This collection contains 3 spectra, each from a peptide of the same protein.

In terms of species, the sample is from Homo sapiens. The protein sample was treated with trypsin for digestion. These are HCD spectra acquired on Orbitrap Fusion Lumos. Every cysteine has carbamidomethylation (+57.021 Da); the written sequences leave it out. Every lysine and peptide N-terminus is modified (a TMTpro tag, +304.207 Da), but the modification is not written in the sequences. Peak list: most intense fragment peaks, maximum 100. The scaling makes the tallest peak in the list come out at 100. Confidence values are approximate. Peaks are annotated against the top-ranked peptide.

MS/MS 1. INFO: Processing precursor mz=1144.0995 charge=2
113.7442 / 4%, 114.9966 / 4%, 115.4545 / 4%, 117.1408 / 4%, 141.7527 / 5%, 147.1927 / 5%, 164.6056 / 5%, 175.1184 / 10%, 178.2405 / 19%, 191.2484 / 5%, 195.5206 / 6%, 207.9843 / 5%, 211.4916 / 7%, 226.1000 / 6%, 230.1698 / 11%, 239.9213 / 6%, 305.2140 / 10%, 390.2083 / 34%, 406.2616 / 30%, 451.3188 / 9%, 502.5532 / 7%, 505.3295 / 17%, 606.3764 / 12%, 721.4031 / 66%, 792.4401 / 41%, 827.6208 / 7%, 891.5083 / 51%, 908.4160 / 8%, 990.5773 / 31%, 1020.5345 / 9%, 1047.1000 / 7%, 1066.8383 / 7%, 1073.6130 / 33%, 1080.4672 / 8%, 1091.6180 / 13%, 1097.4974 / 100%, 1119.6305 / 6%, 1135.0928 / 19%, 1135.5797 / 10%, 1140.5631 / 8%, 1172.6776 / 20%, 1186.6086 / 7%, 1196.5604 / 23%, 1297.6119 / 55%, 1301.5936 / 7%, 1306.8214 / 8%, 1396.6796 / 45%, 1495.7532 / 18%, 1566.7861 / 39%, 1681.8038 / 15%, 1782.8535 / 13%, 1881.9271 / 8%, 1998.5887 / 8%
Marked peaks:
ion	m/z
y1	175.1184
whole tag	305.2140
y3	390.2083
b1	406.2616
b2	505.3295
b3	606.3764
b4	721.4031
b5	792.4401
b6	891.5083
b7	990.5773
b8-H2O	1073.6130
y9-NH3	1080.4672
b8	1091.6180
y9	1097.4974
parent-H2O++	1135.0928
parent-NH3++	1135.5797
b9-H2O	1172.6776
y10	1196.5604
y11	1297.6119
y12	1396.6796
y13	1495.7532
y14	1566.7861
y15	1681.8038
y16	1782.8535
y17	1881.9271
Rank 1: TVTN(deam)AVVTVPAYFNDSQR - 99%

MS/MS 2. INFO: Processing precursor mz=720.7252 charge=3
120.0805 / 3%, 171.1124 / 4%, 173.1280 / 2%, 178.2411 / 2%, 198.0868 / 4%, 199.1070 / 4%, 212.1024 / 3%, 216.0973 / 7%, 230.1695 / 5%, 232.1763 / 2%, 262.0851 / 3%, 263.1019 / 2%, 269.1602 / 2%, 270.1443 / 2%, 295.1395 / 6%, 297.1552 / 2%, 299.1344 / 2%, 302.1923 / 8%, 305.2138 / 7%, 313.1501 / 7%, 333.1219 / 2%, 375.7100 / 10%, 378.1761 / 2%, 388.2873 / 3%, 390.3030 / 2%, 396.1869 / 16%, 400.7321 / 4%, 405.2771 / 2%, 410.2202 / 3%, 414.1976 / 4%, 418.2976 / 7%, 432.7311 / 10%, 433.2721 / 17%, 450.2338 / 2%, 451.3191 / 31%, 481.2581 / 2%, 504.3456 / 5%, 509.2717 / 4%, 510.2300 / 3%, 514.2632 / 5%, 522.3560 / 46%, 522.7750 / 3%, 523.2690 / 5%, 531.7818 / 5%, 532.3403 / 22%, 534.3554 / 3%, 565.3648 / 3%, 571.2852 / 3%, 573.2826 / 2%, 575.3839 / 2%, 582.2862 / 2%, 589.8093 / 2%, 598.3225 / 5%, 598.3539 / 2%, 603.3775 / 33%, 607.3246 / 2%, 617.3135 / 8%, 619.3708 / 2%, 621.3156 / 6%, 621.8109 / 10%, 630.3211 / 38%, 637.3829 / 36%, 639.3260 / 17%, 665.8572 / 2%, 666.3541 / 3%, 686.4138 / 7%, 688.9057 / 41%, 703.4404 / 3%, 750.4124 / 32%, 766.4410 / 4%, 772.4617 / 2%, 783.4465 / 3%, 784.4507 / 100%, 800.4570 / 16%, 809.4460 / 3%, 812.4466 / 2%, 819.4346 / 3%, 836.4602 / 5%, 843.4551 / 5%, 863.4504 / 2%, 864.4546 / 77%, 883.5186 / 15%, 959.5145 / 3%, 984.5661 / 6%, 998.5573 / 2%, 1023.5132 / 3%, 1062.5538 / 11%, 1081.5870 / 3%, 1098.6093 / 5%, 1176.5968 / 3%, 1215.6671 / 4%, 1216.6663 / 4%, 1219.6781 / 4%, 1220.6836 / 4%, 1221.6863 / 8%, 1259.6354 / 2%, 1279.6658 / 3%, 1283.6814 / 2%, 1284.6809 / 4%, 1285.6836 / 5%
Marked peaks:
ion	m/z
Imm-F	120.0805
internal-VA	171.1124
internal-TN-H2O	198.0868
internal-PT	199.1070
internal-NP	212.1024
internal-TN	216.0973
internal-M(ox)N	262.0851
internal-FD	263.1019
internal-NPT-H2O	295.1395
whole tag	305.2138
internal-NPT	313.1501
internal-AM(ox)N	333.1219
a1	405.2771
internal-PTNT	414.1976
b1	433.2721
y1	451.3191
a2	504.3456
y2	522.3560
b2	532.3403
a3	575.3839
b3	603.3775
y3-H2O	619.3708
y3	637.3829
b4-CH4SO	686.4138
b4	750.4124
y4-H2O	766.4410
y4	784.4507
b5-CH4SO	800.4570
a5	836.4602
b5	864.4546
y5	883.5186
y6	984.5661
b7-CH4SO	998.5573
b7	1062.5538
y7-NH3	1081.5870
y7	1098.6093
b8	1176.5968
b9-H2O	1259.6354
Rank 1: QVAM(ox)NPTNTVFDAK - 99%

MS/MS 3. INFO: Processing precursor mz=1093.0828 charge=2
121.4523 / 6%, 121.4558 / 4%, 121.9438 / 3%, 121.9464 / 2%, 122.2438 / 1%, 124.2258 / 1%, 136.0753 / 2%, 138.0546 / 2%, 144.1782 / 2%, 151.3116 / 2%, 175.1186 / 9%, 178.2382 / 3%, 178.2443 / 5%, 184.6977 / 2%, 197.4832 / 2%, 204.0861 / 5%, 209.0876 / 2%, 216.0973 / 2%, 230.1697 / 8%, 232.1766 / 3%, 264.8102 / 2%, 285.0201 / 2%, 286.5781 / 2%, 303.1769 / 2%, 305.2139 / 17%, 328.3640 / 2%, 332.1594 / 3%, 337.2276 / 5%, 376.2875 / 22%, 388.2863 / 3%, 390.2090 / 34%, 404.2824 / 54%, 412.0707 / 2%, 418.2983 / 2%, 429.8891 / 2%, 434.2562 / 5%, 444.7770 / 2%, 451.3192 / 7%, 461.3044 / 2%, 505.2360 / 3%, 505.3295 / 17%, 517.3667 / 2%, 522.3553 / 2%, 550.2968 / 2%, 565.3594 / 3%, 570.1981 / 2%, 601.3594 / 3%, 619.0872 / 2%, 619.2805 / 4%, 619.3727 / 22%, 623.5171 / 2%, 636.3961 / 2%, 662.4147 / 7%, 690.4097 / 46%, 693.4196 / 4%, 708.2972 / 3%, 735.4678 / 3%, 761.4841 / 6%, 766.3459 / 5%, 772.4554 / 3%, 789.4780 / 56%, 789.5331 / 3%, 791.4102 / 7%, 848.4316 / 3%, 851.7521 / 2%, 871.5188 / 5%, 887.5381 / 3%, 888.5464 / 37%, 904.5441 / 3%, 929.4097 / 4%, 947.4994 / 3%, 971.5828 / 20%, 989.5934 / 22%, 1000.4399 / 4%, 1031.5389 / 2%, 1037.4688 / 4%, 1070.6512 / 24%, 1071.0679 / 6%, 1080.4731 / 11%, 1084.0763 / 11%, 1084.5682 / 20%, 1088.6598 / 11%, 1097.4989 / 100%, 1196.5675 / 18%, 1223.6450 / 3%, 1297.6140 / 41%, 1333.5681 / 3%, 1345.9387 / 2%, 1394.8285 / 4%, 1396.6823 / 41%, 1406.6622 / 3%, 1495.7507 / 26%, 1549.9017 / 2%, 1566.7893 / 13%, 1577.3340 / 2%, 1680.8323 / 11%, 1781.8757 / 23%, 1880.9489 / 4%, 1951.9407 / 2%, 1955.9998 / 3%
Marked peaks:
ion	m/z
Imm-Y	136.0753
y1	175.1186
internal-TN	216.0973
y2	303.1769
whole tag	305.2139
internal-PAY	332.1594
a1	376.2875
y3	390.2090
b1	404.2824
y4	505.2360
b2	505.3295
b3-H2O	601.3594
y5	619.2805
b3	619.3727
a4	662.4147
b4	690.4097
internal-PAYFND	708.2972
a5	761.4841
y6	766.3459
b5-NH3	772.4554
b5	789.4780
b6-NH3	871.5188
b6	888.5464
y7	929.4097
b7-H2O	971.5828
b7	989.5934
y8	1000.4399
b8-H2O	1070.6512
y9-NH3	1080.4731
parent-H2O++	1084.0763
parent-NH3++	1084.5682
b8	1088.6598
y9	1097.4989
y10	1196.5675
y11	1297.6140
y12	1396.6823
y13	1495.7507
y14	1566.7893
y15	1680.8323
y16	1781.8757
Rank 1: VTNAVVTVPAYFNDSQR - 99%

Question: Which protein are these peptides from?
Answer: Heat shock cognate 71 kDa protein (HSPA8, P11142).

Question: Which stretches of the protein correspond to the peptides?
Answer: QVAMNPTNTVFDAK (58-71), TVTNAVVTVPAYFNDSQR (138-155), VTNAVVTVPAYFNDSQR (139-155).

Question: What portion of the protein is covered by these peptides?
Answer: Coverage 5% (32/646 residues).